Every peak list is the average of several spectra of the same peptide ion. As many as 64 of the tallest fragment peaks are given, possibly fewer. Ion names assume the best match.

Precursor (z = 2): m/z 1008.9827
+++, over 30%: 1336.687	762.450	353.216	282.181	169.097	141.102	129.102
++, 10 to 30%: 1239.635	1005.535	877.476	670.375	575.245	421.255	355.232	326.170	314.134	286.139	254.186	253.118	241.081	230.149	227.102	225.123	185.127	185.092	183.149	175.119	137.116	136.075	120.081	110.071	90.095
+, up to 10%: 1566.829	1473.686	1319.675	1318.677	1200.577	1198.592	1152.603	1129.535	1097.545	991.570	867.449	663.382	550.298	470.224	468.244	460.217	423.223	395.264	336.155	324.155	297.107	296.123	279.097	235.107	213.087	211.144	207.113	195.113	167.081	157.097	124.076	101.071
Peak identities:
101.07	a2+
355.23	b4+
Leading candidate: AGLINS(carb)GGAAGGETDLSDAVR(carb)
Match probability: 60%

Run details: Sample species: Escherichia coli. Acquired with HCD fragmentation.